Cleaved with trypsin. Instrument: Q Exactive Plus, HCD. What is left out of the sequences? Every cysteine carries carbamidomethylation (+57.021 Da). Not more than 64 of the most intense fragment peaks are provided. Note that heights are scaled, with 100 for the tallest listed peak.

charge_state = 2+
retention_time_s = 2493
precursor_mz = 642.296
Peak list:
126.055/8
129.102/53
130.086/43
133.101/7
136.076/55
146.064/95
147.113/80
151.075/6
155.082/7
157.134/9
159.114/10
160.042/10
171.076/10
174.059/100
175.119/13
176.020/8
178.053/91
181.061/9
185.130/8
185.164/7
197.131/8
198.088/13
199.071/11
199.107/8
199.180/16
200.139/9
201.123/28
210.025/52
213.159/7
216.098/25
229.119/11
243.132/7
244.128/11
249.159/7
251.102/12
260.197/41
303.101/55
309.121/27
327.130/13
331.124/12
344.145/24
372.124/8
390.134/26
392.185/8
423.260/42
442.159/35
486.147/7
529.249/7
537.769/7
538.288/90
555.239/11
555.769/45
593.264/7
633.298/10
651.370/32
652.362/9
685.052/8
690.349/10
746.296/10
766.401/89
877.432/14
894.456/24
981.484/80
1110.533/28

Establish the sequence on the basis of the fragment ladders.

In neutral form, the 2+ precursor at m/z 642.296 has a mass of 1282.577 Da.

y series read C-terminus first; origin at water plus a proton (19.018):
y1 147.113: +128.095 = K
y2 260.197: +113.084 = L/I
y3 423.260: +163.063 = Y
y4 538.288: +115.028 = D
y5 651.370: +113.082 = L/I
y6 766.401: +115.031 = D
y7 894.456: +128.055 = Q
y8 981.484: +87.028 = S
y9 1110.533: +129.049 = E
How far from the last y ion to MH+? 173.05 = M with the terminal +42.01

b ladder, read from the N-terminal end, beginning with a proton (1.007):
b1 174.059: +173.052 = M with the terminal +42.01
b2 303.101: +129.042 = E
b3 390.134: +87.033 = S
b? 746.296: +356.162 = an unresolved gap

Answer: the peptide is [Acetyl]-MESQDIDYLK, with calculated mass 1282.575 Da. Caveat: nothing in these steps tells L from I.

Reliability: 99%
Peak labels: 129.102 (y1-H2O); 130.086 (y1-NH3); 136.076 (immonium Y); 146.064 (a1); 147.113 (y1); 174.059 (b1); 198.088 (internal SQ-H2O); 201.123 (internal DI-CO); 216.098 (internal SQ); 229.119 (internal DI); 260.197 (y2); 303.101 (b2); 331.124 (internal SQD); 344.145 (internal DID); 372.124 (b3-H2O); 390.134 (b3); 423.260 (y3); 538.288 (y4); 555.769 (y9 2+); 633.298 (p-H2O 2+); 651.370 (y5); 746.296 (b6); 766.401 (y6); 877.432 (y7-NH3); 894.456 (y7); 981.484 (y8); 1110.533 (y9)